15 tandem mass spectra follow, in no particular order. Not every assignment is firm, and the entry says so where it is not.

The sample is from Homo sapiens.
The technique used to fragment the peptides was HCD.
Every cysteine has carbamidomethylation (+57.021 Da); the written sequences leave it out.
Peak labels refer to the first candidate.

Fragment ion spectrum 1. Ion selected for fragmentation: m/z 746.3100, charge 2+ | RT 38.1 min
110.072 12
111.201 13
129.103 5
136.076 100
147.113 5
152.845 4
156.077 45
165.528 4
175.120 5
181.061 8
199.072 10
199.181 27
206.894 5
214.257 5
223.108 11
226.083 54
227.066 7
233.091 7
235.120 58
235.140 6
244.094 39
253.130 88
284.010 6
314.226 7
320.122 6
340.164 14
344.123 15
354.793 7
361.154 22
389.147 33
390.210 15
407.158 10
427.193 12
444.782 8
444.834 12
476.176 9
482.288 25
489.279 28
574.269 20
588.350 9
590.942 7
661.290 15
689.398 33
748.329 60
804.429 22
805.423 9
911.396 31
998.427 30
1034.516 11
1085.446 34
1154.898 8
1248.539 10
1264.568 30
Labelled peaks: 110.072 immonium H, 136.076 immonium Y, 156.077 y1, 226.083 b2-H2O, 227.066 b2-NH3, 235.120 y2-H2O, 244.094 b2, 253.130 y2, 340.164 y3, 389.147 b3-H2O, 407.158 b3, 427.193 y4, 476.176 b4-H2O, 574.269 y5, 661.290 y6, 748.329 y7, 911.396 y8, 998.427 y9, 1085.446 y10, 1248.539 y11
Proposed peptide: ENYSSYSSFSSPH
Probability correct: 0.99
Also possible: none in contention
PTMs: none | Intensity explained: 63% | Organism: Homo sapiens

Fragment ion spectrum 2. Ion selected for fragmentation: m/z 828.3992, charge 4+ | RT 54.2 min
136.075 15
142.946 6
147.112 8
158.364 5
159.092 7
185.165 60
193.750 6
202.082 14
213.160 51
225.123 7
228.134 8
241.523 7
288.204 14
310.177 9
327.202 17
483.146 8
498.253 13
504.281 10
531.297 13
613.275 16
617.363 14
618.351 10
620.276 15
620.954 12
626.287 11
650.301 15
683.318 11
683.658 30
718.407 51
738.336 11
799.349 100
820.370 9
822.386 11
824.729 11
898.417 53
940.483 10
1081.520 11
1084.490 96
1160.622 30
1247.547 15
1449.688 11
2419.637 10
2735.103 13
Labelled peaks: 136.075 immonium Y, 147.112 y1, 159.092 immonium W, 310.177 y2, 327.202 int. VLN, 498.253 y4, 613.275 y5, 799.349 y7, 822.386 y14-NH3²⁺, 898.417 y8, 1084.490 y9, 1247.547 y10
Proposed peptide: SVAEERAGRHCGALRVLNSYWVGEDSTYK
Probability correct: 0.90
Also possible: none in contention
PTMs: only the fixed ones | Intensity explained: 42% | Organism: Homo sapiens

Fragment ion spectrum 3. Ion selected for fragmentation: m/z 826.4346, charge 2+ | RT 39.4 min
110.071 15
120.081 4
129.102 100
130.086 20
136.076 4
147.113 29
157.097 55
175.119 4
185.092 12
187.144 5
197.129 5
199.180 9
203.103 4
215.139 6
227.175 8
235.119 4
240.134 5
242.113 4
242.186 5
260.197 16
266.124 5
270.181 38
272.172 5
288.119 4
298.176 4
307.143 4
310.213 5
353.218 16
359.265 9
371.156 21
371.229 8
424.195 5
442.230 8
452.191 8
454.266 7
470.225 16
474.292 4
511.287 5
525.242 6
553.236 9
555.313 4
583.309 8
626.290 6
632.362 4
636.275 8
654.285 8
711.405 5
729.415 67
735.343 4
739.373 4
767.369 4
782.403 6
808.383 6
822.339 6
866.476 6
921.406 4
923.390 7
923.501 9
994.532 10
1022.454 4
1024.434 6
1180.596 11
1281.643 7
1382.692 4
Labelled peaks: 110.071 immonium H, 129.102 a1, 130.086 y1-NH3, 147.113 y1, 157.097 b1, 185.092 int. PS, 187.144 int. LT-CO, 197.129 int. LT-H2O, 203.103 int. TT, 215.139 int. LT, 235.119 int. HP, 242.186 a2, 260.197 y2, 266.124 int. AGH, 270.181 b2, 288.119 int. TGE, 353.218 b3-H2O, 359.265 y3, 371.156 int. PSAD, 371.229 b3, 454.266 b4-H2O, 470.225 int. PSADV, 474.292 y4, 511.287 b5-H2O, 583.309 int. PSADVL, 632.362 y6, 711.405 y7-H2O, 729.415 y7, 866.476 y8, 923.501 y9, 994.532 y10, 1180.596 y12, 1281.643 y13, 1382.692 y14
Proposed peptide: [Carbamyl]-ILTTGEAGHPSADVLK
Probability correct: 0.99
Also possible: none in contention
PTMs: carbamylation on the N-terminus | Intensity explained: 76% | Organism: Homo sapiens

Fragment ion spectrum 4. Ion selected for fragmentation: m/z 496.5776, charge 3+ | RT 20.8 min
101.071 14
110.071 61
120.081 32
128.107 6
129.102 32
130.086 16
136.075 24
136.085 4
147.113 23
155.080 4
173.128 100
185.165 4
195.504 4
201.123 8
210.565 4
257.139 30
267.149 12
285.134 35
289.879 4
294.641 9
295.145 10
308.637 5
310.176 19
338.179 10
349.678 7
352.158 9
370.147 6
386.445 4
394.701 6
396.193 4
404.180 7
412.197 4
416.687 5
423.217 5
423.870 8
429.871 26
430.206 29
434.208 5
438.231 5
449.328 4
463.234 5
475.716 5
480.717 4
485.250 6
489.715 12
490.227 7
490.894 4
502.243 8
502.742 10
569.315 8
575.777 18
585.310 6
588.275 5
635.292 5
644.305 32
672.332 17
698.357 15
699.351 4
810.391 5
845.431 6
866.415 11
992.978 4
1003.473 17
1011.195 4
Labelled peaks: 101.071 immonium Q, 110.071 immonium H, 120.081 immonium F, 129.102 y1-H2O, 130.086 y1-NH3, 136.075 immonium Y, 147.113 y1, 173.128 a2, 201.123 b2, 257.139 int. HF-CO, 285.134 int. HF, 310.176 y2, 338.179 b3, 396.193 y6-H2O²⁺, 429.871 y10³⁺, 430.206 y10³⁺ isotope, 438.231 y3, 485.250 b4, 502.243 y8²⁺, 502.742 y8²⁺ isotope, 575.777 y9²⁺, 635.292 y10-H2O²⁺, 644.305 y10²⁺, 672.332 y5, 866.415 y7, 1003.473 y8
Proposed peptide: TVHFHGHSFQYK
Probability correct: 0.99
Also possible: none in contention
PTMs: none | Intensity explained: 72% | Organism: Homo sapiens

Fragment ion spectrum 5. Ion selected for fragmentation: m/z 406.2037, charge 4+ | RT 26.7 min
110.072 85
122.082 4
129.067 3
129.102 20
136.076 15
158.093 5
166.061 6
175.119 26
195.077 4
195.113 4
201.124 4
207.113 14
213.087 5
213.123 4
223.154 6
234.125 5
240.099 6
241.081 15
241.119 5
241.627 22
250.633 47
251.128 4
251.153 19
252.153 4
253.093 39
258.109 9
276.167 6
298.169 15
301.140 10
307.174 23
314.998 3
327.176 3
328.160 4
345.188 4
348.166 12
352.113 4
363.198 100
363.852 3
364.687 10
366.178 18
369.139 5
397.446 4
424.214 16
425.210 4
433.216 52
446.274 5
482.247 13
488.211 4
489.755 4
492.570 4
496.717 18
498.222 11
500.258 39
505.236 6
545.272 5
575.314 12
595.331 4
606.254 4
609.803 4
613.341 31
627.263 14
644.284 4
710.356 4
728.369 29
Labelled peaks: 110.072 immonium H, 158.093 y1-NH3, 175.119 y1, 240.099 int. EQ-H2O, 241.119 b2-NH3, 241.627 y4-H2O²⁺, 250.633 y4²⁺, 253.093 int. HD, 258.109 int. EQ, 276.167 y2, 298.169 y5-H2O²⁺, 307.174 y5²⁺, 345.188 y3-H2O, 363.198 y3, 364.687 y6²⁺, 366.178 int. LHD, 424.214 y7-H2O²⁺, 433.216 y7²⁺, 482.247 y4-H2O, 489.755 y8²⁺, 496.717 b8-NH3²⁺, 498.222 b4-NH3, 500.258 y4, 505.236 b8²⁺, 545.272 y9-H2O²⁺, 595.331 y5-H2O, 613.341 y5, 627.263 b5-NH3, 644.284 b5, 710.356 y6-H2O, 728.369 y6
Proposed peptide: KEEQELHDIHSTR
Probability correct: 0.99
Also possible: none in contention
PTMs: none | Intensity explained: 75% | Organism: Homo sapiens

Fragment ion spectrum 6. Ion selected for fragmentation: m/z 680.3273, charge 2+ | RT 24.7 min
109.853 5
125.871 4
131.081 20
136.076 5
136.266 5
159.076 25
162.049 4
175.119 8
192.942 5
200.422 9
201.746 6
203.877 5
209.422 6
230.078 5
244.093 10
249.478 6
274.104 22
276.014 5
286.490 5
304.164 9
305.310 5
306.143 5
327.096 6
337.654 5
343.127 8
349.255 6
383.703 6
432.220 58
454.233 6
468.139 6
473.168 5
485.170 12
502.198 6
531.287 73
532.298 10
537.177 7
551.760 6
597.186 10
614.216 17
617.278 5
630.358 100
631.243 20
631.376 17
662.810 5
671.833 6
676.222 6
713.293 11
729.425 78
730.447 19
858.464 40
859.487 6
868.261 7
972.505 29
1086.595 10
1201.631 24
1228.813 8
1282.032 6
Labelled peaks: 131.081 a2, 159.076 b2, 175.119 y1, 230.078 int. DN, 244.093 int. NE, 274.104 b3, 304.164 y2, 432.220 y4, 485.170 b5-NH3, 502.198 b5, 531.287 y5, 614.216 b6-NH3, 630.358 y6, 631.243 b6, 729.425 y7, 858.464 y8, 972.505 y9
Proposed peptide: SADNNEVVVGAER
Probability correct: 0.99
Also possible: none in contention
PTMs: none | Intensity explained: 64% | Organism: Homo sapiens

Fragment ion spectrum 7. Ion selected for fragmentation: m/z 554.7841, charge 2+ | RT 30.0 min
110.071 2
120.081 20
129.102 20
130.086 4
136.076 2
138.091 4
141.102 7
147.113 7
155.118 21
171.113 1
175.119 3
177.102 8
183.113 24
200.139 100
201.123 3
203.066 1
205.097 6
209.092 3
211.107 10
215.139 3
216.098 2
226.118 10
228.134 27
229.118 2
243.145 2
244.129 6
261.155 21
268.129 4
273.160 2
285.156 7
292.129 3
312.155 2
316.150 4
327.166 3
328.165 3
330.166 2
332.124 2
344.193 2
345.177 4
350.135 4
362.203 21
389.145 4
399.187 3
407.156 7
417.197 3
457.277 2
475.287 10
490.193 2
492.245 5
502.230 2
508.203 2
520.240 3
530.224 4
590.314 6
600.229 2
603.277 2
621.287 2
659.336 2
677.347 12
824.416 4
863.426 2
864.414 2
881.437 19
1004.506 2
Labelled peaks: 120.081 immonium F, 129.102 y1-H2O, 130.086 y1-NH3, 147.113 y1, 171.113 int. LG, 177.102 int. GF-CO, 200.139 a2, 201.123 int. DL-CO, 203.066 int. SD, 205.097 int. GF, 211.107 b2-NH3, 215.139 int. LT, 216.098 int. TN, 228.134 b2, 229.118 int. DL, 243.145 y2-H2O, 244.129 y2-NH3, 261.155 y2, 268.129 b3-NH3, 285.156 b3, 292.129 int. GFS, 312.155 int. DLT-H2O, 316.150 int. SDL, 330.166 int. DLT, 332.124 int. FSD-H2O, 344.193 y3-H2O, 345.177 y3-NH3, 350.135 int. FSD, 362.203 y3, 407.156 int. GFSD, 417.197 int. SDLT, 457.277 y4-H2O, 475.287 y4, 502.230 b5-NH3, 590.314 y5, 659.336 y6-H2O, 677.347 y6, 824.416 y7, 863.426 y8-H2O, 864.414 y8-NH3, 881.437 y8
Proposed peptide: NLGFSDLTNK
Probability correct: 0.99
Also possible: none in contention
PTMs: none | Intensity explained: 76% | Organism: Homo sapiens

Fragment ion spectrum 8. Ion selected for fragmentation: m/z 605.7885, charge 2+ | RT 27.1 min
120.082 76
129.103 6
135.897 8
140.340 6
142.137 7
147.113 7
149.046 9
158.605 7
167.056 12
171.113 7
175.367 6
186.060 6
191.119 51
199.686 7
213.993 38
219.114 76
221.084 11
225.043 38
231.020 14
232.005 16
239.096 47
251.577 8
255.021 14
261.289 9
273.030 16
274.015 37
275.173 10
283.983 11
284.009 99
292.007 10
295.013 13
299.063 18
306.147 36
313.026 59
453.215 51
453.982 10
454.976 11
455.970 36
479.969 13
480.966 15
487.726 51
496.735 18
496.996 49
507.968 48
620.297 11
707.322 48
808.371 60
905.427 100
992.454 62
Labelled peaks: 120.082 immonium F, 129.103 y1-H2O, 147.113 y1, 191.119 a2, 219.114 b2, 275.173 y2, 306.147 b3, 453.215 y8²⁺, 487.726 y9-H2O²⁺, 496.735 y9²⁺, 620.297 y5, 707.322 y6, 808.371 y7, 905.427 y8, 992.454 y9
Proposed peptide: FASPTSSEEQK
Probability correct: 0.99
Also possible: none in contention
PTMs: none | Intensity explained: 48% | Organism: Homo sapiens

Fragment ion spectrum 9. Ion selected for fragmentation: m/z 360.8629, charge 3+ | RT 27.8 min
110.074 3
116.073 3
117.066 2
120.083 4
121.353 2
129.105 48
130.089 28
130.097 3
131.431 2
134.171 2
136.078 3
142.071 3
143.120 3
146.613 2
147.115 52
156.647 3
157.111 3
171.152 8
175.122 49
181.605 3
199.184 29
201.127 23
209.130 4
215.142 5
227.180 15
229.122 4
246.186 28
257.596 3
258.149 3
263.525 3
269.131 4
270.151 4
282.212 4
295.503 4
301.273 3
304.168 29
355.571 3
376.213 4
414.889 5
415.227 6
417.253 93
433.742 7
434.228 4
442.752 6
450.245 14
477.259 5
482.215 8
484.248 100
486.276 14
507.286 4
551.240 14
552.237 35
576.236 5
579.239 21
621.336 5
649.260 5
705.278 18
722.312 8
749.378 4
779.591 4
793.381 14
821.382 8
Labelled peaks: 110.074 immonium H, 157.111 y1-H2O, 175.122 y1, 209.130 y3²⁺, 215.142 b2, 304.168 y2, 417.253 y3
Proposed peptide: LTSGHPALER
Probability correct: 0.75
Also possible: none in contention

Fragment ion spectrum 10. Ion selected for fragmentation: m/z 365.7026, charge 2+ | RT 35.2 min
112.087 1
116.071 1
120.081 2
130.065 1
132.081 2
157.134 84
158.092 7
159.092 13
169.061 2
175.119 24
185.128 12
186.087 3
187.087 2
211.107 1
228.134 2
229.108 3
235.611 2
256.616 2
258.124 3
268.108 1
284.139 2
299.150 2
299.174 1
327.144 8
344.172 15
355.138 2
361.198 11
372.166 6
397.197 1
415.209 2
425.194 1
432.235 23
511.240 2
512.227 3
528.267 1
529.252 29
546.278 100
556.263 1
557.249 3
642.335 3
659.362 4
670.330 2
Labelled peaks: 112.087 immonium R-NH3, 157.134 a2, 158.092 y1-NH3, 159.092 immonium W, 175.119 y1, 185.128 b2, 186.087 int. NA, 228.134 int. LN, 258.124 int. AW, 299.174 b3, 344.172 y2-NH3, 361.198 y2, 372.166 int. NAW, 415.209 y3-NH3, 432.235 y3, 528.267 y4-H2O, 529.252 y4-NH3, 546.278 y4, 642.335 y5-NH3, 659.362 y5
Proposed peptide: ALNAWR
Probability correct: 0.99
Also possible: none in contention
PTMs: none | Intensity explained: 88%

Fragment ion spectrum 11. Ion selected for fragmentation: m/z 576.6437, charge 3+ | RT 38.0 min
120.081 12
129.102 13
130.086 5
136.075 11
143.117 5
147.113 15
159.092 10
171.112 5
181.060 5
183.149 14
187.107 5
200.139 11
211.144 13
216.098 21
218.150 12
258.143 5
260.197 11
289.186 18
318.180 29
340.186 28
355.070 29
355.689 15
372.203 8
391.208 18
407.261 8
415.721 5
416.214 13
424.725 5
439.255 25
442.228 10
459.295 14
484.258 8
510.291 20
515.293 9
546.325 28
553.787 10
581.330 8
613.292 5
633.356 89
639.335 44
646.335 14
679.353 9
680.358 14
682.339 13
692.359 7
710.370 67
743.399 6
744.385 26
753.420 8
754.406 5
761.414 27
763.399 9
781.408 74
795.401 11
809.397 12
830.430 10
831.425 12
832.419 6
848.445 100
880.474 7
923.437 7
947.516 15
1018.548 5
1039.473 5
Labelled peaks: 129.102 y1-H2O, 130.086 y1-NH3, 143.117 int. VA-CO, 147.113 y1, 171.112 int. VA, 183.149 a2, 187.107 int. VS, 200.139 y2-H2O, 211.144 b2, 216.098 int. SQ, 218.150 y2, 258.143 int. AVS, 289.186 y3, 340.186 b3, 372.203 y8-H2O²⁺, 415.721 y9-H2O²⁺, 416.214 y9-NH3²⁺, 424.725 y9²⁺, 439.255 b4, 459.295 y5, 510.291 b5, 546.325 y6, 633.356 y7, 639.335 b6, 692.359 b7-H2O, 710.370 b7, 743.399 y8-H2O, 744.385 y8-NH3, 761.414 y8, 763.399 b8-H2O, 781.408 b8, 830.430 y9-H2O, 831.425 y9-NH3, 848.445 y9, 880.474 b9, 947.516 y10, 1018.548 y11
Proposed peptide: PLEVAEAAVSQSSGLAAK
Probability correct: 0.99
Also possible: none in contention
PTMs: none | Intensity explained: 72% | Organism: Homo sapiens

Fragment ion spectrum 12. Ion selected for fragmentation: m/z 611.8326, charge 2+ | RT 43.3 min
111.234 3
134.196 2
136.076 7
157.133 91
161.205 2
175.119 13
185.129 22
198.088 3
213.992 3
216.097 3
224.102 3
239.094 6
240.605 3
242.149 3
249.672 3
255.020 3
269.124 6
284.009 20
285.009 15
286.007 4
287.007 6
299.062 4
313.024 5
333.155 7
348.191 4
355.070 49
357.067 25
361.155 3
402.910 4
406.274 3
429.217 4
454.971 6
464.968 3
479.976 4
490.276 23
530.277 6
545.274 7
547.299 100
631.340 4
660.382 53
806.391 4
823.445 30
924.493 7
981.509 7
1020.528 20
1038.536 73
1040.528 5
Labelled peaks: 136.076 immonium Y, 157.133 a2, 175.119 y1, 185.129 b2, 198.088 int. GGT-H2O, 216.097 int. GGT, 242.149 b3, 490.276 y4, 530.277 y5-NH3, 545.274 b6-H2O, 547.299 y5, 660.382 y6, 823.445 y7, 924.493 y8, 981.509 y9, 1020.528 y10-H2O, 1038.536 y10
Proposed peptide: AIGGTYLGPAFR
Probability correct: 0.99
Also possible: none in contention
PTMs: none | Intensity explained: 69% | Organism: Homo sapiens

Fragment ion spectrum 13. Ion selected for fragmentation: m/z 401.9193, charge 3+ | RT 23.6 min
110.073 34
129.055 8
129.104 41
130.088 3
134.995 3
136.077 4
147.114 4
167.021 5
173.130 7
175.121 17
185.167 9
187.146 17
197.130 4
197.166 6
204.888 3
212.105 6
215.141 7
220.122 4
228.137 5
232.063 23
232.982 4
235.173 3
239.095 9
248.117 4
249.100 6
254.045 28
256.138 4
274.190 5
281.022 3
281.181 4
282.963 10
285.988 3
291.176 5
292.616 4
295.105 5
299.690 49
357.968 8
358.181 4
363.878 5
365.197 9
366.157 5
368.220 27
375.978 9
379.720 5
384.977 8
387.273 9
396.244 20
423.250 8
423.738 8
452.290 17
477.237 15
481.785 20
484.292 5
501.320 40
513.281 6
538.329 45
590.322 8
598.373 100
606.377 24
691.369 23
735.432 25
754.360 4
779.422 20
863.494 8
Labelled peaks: 110.073 immonium H, 175.121 y1, 212.105 int. PN, 228.137 int. VQ, 274.190 y2, 291.176 y5-NH3²⁺, 299.690 y5²⁺, 365.197 int. VQH, 368.220 y6²⁺, 387.273 y3, 396.244 p-NH3³⁺, 423.738 y7-NH3²⁺, 452.290 b4-NH3, 481.785 y8²⁺, 484.292 y4-NH3, 501.320 y4, 538.329 y9²⁺, 598.373 y5, 606.377 b5, 735.432 y6, 863.494 y7
Proposed peptide: KLVQHPNIVR
Probability correct: 0.99
Also possible: none in contention
PTMs: none | Intensity explained: 57% | Organism: Homo sapiens

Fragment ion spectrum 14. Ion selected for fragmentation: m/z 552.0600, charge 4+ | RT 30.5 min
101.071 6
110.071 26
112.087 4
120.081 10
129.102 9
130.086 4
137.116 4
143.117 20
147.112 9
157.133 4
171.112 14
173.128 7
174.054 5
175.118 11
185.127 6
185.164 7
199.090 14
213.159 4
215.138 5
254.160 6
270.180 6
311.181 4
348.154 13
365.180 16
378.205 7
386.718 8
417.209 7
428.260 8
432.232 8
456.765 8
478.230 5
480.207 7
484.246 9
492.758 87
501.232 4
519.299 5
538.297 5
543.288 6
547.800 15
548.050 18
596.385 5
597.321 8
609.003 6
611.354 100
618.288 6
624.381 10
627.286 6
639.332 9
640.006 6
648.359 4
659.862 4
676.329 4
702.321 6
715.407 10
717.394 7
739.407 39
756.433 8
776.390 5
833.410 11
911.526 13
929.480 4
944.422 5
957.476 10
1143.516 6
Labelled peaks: 101.071 immonium Q, 110.071 immonium H, 112.087 immonium R-NH3, 143.117 int. GL-CO, 171.112 int. GL, 175.118 y1, 254.160 b2, 270.180 int. VGL, 311.181 int. PGR, 378.205 b6-NH3²⁺, 386.718 b6²⁺, 432.232 b11³⁺, 484.246 b8-NH3²⁺, 492.758 b8²⁺, 547.800 p-NH3⁴⁺, 548.050 p-NH3⁴⁺ isotope, 597.321 b16³⁺, 611.354 y11²⁺, 639.332 b11-NH3²⁺, 640.006 b17³⁺, 659.862 y12-H2O²⁺, 715.407 y6, 717.394 y13²⁺, 911.526 y8
Proposed peptide: PRQPHRPDPGRPVGLEQLR
Probability correct: 0.90
Also possible: none in contention
PTMs: none | Intensity explained: 57% | Organism: Homo sapiens

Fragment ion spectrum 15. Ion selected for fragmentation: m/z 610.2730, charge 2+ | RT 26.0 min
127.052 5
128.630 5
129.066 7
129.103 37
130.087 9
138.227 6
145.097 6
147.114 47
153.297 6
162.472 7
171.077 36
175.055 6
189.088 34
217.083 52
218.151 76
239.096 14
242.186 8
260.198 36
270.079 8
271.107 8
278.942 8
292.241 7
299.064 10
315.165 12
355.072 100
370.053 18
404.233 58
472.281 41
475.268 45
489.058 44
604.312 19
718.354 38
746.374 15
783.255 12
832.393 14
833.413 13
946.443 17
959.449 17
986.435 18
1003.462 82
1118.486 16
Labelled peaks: 129.103 y1-H2O, 130.087 y1-NH3, 147.114 y1, 189.088 a2, 217.083 b2, 218.151 y2, 404.233 y3, 475.268 y4, 604.312 y5, 718.354 y6, 832.393 y7, 946.443 y8, 986.435 y9-NH3, 1003.462 y9, 1118.486 y10
Proposed peptide: TDGNNNEAWAK
Probability correct: 0.99
Also possible: none in contention
PTMs: none | Intensity explained: 55% | Organism: Homo sapiens